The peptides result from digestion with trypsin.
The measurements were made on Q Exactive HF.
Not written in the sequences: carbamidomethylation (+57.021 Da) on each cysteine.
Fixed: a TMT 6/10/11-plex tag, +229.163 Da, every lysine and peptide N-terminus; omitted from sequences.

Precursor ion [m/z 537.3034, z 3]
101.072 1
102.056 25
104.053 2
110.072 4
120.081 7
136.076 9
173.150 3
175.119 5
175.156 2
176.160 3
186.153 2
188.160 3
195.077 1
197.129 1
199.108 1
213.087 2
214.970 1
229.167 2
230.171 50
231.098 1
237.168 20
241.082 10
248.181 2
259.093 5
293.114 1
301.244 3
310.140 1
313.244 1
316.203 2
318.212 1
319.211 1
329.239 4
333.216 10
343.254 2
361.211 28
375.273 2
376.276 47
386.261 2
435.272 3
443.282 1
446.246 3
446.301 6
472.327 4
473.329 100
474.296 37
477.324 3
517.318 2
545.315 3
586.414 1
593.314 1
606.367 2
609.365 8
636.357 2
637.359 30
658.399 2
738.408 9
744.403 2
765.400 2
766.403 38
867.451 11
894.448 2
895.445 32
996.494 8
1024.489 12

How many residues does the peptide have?
Peptide length = 9 residues.

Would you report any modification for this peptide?
No modification to report.

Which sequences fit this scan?
#1 MLYEEEIPK (secure)

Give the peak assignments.
376.276 [y1], 473.329 [y2], 237.168 [y2(2+)], 586.414 [y3], 361.211 [b1], 474.296 [b2], 637.359 [b3], 766.403 [b4], 895.445 [b5], 1024.489 [b6], 333.216 [a1], 446.301 [a2], 609.365 [a3], 738.408 [a4], 867.451 [a5], 996.494 [a6], 231.098 [internal EE-28], 241.082 [internal EE-18], 259.093 [internal EE], 293.114 [internal YE], 102.056 [immonium E], 104.053 [immonium M], 136.076 [immonium Y], 230.171 [cleaved tag]